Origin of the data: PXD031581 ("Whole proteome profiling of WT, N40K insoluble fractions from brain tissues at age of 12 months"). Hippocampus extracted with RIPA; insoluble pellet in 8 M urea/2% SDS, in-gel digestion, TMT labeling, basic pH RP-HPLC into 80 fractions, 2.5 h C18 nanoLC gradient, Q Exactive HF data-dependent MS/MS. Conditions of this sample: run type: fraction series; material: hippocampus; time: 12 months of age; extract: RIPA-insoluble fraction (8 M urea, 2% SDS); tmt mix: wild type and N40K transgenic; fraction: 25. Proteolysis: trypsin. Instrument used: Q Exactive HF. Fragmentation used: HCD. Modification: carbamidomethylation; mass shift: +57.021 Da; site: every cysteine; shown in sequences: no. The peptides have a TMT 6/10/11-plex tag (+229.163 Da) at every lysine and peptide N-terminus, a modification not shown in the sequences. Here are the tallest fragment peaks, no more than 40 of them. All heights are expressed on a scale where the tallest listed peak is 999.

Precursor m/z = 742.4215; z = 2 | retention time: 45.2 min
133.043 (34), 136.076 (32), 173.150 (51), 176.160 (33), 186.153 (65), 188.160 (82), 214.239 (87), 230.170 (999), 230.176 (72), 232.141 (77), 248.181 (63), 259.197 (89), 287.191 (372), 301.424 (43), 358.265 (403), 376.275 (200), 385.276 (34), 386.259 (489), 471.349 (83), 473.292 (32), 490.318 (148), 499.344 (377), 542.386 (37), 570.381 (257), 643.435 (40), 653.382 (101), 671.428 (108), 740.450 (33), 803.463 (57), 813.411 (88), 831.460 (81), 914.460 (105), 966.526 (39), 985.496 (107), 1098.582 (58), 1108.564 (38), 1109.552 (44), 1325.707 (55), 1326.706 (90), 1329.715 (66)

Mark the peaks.
376.275,y1
490.318,y2
653.382,y3
813.411,y4
914.460,y5
985.496,y6
1098.582,y7
287.191,b1
386.259,b2
499.344,b3
570.381,b4
671.428,b5
831.460,b6
1108.564,b8
473.292,y2-NH3
259.197,a1
358.265,a2
471.349,a3
542.386,a4
643.435,a5
803.463,a6
133.043,imm(C(cam))
136.076,imm(Y)
230.170,intact tag

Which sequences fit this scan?
#1 GVLATCYNK - 99%